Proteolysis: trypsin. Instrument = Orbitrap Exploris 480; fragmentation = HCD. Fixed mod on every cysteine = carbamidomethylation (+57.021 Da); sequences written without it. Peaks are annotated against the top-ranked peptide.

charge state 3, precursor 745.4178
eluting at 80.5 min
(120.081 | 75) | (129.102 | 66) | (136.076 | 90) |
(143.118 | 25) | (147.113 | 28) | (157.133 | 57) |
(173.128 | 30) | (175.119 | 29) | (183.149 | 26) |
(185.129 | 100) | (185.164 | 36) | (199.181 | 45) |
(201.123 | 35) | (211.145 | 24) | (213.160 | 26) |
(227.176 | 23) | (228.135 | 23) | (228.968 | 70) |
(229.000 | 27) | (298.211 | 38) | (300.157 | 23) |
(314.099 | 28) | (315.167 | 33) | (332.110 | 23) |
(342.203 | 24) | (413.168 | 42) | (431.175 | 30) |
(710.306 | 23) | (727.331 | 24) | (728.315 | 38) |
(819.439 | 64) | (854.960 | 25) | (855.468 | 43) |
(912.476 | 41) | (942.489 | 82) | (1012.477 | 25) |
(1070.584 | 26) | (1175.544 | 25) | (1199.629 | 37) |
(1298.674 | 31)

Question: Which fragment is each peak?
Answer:
175.119,y1 +R
942.489,y8
1070.584,y9 +K
1199.629,y10 +E
819.439,y14++
854.960,y15++ +A
912.476,y16++ +D
185.129,b2 +IA
298.211,b3 +L
157.133,a2
300.157,IDA internal
342.203,LID internal
855.468,y15++ M+1

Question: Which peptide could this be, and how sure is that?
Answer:
* IALIDAPLEVEKPELDAEIR (very likely)

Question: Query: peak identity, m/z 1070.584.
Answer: The ion y9 gives the peak at m/z 1070.584; it corresponds to the last 9 residues (KPELDAEIR), charge 1+.